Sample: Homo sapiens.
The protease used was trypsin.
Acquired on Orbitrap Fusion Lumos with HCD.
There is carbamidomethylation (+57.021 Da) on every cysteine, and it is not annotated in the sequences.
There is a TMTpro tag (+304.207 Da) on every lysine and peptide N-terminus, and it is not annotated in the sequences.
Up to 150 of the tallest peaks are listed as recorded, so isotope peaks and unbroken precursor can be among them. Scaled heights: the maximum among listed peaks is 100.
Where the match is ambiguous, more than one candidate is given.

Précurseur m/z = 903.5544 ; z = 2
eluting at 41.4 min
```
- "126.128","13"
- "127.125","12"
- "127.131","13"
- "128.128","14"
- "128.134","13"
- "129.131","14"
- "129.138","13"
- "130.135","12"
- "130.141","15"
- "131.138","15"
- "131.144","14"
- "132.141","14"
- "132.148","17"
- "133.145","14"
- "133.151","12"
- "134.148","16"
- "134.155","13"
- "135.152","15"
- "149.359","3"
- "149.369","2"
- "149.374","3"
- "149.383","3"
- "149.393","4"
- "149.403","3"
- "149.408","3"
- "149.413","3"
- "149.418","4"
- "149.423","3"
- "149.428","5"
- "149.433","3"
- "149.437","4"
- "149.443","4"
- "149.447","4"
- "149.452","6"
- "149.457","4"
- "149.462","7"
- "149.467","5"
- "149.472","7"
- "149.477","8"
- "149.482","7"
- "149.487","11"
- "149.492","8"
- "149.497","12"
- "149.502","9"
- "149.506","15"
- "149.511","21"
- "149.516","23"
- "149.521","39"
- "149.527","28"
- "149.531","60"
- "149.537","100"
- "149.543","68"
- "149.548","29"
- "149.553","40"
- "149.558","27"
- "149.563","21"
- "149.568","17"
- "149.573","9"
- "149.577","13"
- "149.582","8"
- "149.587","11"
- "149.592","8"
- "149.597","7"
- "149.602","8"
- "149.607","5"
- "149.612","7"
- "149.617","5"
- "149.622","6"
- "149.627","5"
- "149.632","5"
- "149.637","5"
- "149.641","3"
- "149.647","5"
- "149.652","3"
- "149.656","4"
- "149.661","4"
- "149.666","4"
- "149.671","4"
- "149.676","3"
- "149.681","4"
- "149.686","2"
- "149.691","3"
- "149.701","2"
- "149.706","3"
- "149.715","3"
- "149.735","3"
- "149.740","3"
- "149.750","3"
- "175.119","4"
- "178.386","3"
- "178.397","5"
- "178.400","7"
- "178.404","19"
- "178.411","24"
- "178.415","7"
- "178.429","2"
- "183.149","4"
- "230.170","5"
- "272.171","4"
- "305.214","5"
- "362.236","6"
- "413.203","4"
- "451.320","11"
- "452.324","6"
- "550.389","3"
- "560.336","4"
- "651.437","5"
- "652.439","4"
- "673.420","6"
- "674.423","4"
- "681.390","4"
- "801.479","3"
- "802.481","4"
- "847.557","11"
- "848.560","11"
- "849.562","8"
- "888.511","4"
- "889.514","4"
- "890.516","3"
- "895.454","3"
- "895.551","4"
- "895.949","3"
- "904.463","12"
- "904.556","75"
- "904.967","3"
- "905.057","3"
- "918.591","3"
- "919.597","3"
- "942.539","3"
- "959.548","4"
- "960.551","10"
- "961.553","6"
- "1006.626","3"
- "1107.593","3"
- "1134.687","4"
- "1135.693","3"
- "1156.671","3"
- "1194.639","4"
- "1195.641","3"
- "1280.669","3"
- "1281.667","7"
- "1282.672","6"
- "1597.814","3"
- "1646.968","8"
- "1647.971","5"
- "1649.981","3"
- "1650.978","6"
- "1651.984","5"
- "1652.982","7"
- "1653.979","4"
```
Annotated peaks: {"126.128": "tag reporter", "127.125": "tag reporter", "127.131": "tag reporter", "128.128": "tag reporter", "128.134": "tag reporter", "129.131": "tag reporter", "129.138": "tag reporter", "130.135": "tag reporter", "130.141": "tag reporter", "131.138": "tag reporter", "131.144": "tag reporter", "132.141": "tag reporter", "132.148": "tag reporter", "133.145": "tag reporter", "133.151": "tag reporter", "134.148": "tag reporter", "134.155": "tag reporter", "135.152": "tag reporter", "305.214": "cleaved tag", "362.236": "b(1)", "451.320": "y(1)", "452.324": "y(1)+i", "550.389": "y(2)", "560.336": "b(3)", "651.437": "y(3)", "652.439": "y(3)+i", "673.420": "b(4)", "674.423": "b(4)+i", "801.479": "b(6)", "847.557": "y(5)", "848.560": "y(5)+i", "849.562": "y(5)+2i", "888.511": "b(7)", "889.514": "b(7)+i", "890.516": "b(7)+2i", "918.591": "y(6)", "959.548": "b(8)"}
Proposed peptide: GPTLGASAPVTVK [0.90]
Modifications: only the fixed ones | Elemental formula: C69[13C]14H142N16[15N]4O23 | Monoisotopic mass: 1805.0908 Da | Precursor mass error: +1.9 ppm | Intensity explained: 25% | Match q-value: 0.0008 | From protein: E3 ubiquitin-protein ligase MSL2 (MSL2, Q9HCI7) | Organism: Homo sapiens | Precursor neutral mass: 1805.094 Da